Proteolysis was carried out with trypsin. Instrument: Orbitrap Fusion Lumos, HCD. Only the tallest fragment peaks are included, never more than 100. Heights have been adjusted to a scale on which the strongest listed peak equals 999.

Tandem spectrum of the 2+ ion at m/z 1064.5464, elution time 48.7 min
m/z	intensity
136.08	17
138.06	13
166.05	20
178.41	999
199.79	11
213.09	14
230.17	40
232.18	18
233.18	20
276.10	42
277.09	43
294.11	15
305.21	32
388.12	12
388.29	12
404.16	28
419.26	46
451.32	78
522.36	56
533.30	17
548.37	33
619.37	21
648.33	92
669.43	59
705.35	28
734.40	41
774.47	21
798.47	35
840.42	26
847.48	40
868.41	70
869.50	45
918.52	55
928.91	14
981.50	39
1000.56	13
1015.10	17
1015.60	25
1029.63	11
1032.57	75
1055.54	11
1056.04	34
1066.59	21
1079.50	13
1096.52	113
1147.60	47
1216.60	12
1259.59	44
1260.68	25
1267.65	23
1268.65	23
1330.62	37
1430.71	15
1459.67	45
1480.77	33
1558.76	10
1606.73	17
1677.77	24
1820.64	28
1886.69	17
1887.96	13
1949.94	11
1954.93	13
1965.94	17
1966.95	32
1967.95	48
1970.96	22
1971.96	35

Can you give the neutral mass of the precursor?
M = (m/z − 1.00728) × 2 = 2127.078 Da.

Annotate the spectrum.
imm(Y) at 136.08; whole tag at 305.21; b1 at 419.26; y1 at 451.32; y2 at 522.36; b2 at 533.30; b3 at 648.33; y3 at 669.43; b4 at 705.35; y4 at 798.47; a5 at 840.42; b5 at 868.41; y5 at 869.50; b6 at 981.50; y6 at 1032.57; p-H2O^2 at 1055.54; p-NH3^2 at 1056.04; b7-NH3 at 1079.50; b7 at 1096.52; y7 at 1147.60; b8 at 1259.59; y8 at 1260.68; b9 at 1330.62; b10 at 1459.67; y10 at 1480.77; b11 at 1606.73; b12 at 1677.77

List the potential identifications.
(tmtpro)-NNDGYIDYAEFAK(tmtpro)
Confidence in the match: 0.99

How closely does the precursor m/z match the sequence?
m/z (calc) = 1064.5458; error = +0.6 ppm.

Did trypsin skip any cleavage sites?
It has none.